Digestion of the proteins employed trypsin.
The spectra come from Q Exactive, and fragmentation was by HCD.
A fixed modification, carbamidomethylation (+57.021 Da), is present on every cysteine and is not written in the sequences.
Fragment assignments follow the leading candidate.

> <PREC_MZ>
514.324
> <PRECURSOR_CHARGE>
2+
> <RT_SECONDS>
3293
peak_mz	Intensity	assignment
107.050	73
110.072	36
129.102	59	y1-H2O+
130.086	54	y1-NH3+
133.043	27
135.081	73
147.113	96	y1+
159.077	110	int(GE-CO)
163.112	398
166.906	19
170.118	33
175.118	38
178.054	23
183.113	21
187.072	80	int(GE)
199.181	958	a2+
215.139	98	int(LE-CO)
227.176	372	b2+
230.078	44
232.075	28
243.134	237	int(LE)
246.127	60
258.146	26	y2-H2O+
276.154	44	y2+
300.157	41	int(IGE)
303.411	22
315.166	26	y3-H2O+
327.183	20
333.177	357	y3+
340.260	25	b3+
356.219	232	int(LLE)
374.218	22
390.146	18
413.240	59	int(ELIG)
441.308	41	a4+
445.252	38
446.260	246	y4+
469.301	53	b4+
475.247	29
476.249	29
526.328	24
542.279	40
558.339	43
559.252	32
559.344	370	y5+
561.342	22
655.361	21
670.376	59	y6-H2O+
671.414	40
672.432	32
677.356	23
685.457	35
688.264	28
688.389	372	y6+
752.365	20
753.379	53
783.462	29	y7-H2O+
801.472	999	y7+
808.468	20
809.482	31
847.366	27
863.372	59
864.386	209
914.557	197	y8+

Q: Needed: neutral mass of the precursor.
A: In daltons, 1026.633, from (m/z − 1.00728) × 2.

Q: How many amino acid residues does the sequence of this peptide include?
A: 9 residues in total.

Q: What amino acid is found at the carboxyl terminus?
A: Lysine, symbol K.

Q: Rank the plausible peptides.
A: LLLELIGEK (99%)

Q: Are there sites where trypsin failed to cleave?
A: No.